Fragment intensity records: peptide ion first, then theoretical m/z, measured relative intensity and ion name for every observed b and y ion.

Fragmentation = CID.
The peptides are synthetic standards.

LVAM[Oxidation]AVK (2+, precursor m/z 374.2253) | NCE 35
[147.11,3.2%] [y(1)+] [213.16,46.3%] [b(2)+] [232.63,0.1%] [y(4)++] [246.18,1.8%] [y(2)+] [268.15,0.7%] [y(5)++] [284.20,1.5%] [b(3)+] [317.22,2.1%] [y(3)+] [317.68,2.1%] [y(6)++]
[431.23,0.7%] [b(4)+] [464.25,3.2%] [y(4)+] [502.27,1.9%] [b(5)+] [535.29,100.0%] [y(5)+] [601.34,6.9%] [b(6)+] [634.36,11.7%] [y(6)+]

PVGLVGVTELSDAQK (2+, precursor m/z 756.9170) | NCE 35
[254.15,9.8%] [b(3)+] [275.17,1.9%] [y(2)+] [346.21,4.7%] [y(3)+] [367.23,23.7%] [b(4)+] [446.22,0.6%] [y(8)++] [461.24,9.3%] [y(4)+] [466.30,27.1%] [b(5)+] [523.32,9.2%] [b(6)+]
[524.27,2.2%] [y(10)++] [548.27,12.1%] [y(5)+] [573.80,2.3%] [y(11)++] [622.39,23.5%] [b(7)+] [630.35,0.7%] [y(12)++] [658.86,1.7%] [y(13)++] [661.35,12.9%] [y(6)+] [708.39,1.3%] [y(14)++]
[723.44,7.0%] [b(8)+] [790.39,13.4%] [y(7)+] [852.48,4.5%] [b(9)+] [891.44,54.5%] [y(8)+] [965.57,7.8%] [b(10)+] [990.51,15.0%] [y(9)+] [1047.53,100.0%] [y(10)+] [1052.60,7.9%] [b(11)+]
[1146.60,50.0%] [y(11)+] [1167.63,10.5%] [b(12)+] [1238.66,1.1%] [b(13)+] [1259.68,3.3%] [y(12)+] [1316.71,22.1%] [y(13)+] [1366.72,3.5%] [b(14)+] [1415.77,0.9%] [y(14)+]

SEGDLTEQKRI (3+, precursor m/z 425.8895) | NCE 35
[132.10,0.1%] [y(1)+] [208.65,0.1%] [y(3)++] [217.08,13.3%] [b(2)+] [272.68,0.8%] [y(4)++] [274.10,0.5%] [b(3)+] [288.20,0.3%] [y(2)+] [337.20,0.5%] [y(5)++] [387.73,1.7%] [y(6)++]
[389.13,1.0%] [b(4)+] [416.30,0.4%] [y(3)+] [444.27,9.4%] [y(7)++] [501.78,4.6%] [y(8)++] [502.21,4.6%] [b(5)+] [530.29,100.0%] [y(9)++] [544.36,0.5%] [y(4)+] [572.78,0.4%] [b(10)++]
[594.81,7.2%] [y(10)++] [603.26,0.1%] [b(6)+] [673.40,0.2%] [y(5)+] [732.30,0.1%] [b(7)+] [774.45,0.1%] [y(6)+] [887.53,0.1%] [y(7)+] [1002.56,0.1%] [y(8)+]

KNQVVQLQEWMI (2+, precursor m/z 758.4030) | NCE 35
[243.15,4.8%] [b(2)+] [263.14,11.9%] [y(2)+] [349.20,0.7%] [b(6)++] [371.20,10.1%] [b(3)+] [449.22,6.9%] [y(3)+] [470.27,15.9%] [b(4)+] [534.30,4.3%] [b(9)++] [569.34,44.4%] [b(5)+]
[578.26,11.4%] [y(4)+] [627.34,38.2%] [b(10)++] [692.86,100.0%] [b(11)++] [697.40,24.9%] [b(6)+] [706.32,30.7%] [y(5)+] [810.48,25.8%] [b(7)+] [819.41,13.3%] [y(6)+] [938.54,22.1%] [b(8)+]
[947.47,32.0%] [y(7)+] [1046.53,12.1%] [y(8)+] [1067.58,23.0%] [b(9)+] [1145.60,4.0%] [y(9)+] [1253.66,32.7%] [b(10)+] [1273.66,1.5%] [y(10)+] [1384.70,0.7%] [b(11)+] [1387.70,0.6%] [y(11)+]

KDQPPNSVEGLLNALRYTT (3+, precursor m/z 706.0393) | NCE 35
[221.11,1.5%] [y(2)+] [235.12,0.6%] [b(4)++] [244.13,1.1%] [b(2)+] [327.18,1.0%] [y(5)++] [362.70,0.7%] [y(6)++] [372.19,2.6%] [b(3)+] [384.18,4.6%] [y(3)+] [384.19,4.6%] [b(7)++]
[433.72,1.2%] [b(8)++] [469.24,1.6%] [b(4)+] [476.27,1.2%] [y(8)++] [498.24,2.1%] [b(9)++] [526.75,2.2%] [b(10)++] [540.28,9.8%] [y(4)+] [561.32,1.3%] [y(10)++] [566.29,1.2%] [b(5)+]
[583.30,6.4%] [b(11)++] [625.84,5.0%] [y(11)++] [639.84,18.3%] [b(12)++] [653.36,14.1%] [y(5)+] [675.37,13.3%] [y(12)++] [680.34,2.4%] [b(6)+] [696.86,50.7%] [b(13)++] [724.40,4.4%] [y(6)+]
[732.38,13.0%] [b(14)++] [767.37,1.7%] [b(7)+] [775.91,1.4%] [y(14)++] [788.92,19.6%] [b(15)++] [824.44,2.5%] [y(15)++] [838.44,7.1%] [y(7)+] [866.97,100.0%] [b(16)++] [936.99,2.5%] [y(17)++]
[948.50,60.3%] [b(17)++] [951.53,2.8%] [y(8)+] [994.51,1.8%] [y(18)++] [995.48,3.2%] [b(9)+] [999.03,34.2%] [b(18)++] [1052.50,1.0%] [b(10)+] [1064.61,1.1%] [y(9)+] [1121.63,0.4%] [y(10)+]
[1165.58,1.4%] [b(11)+] [1278.67,0.3%] [b(12)+]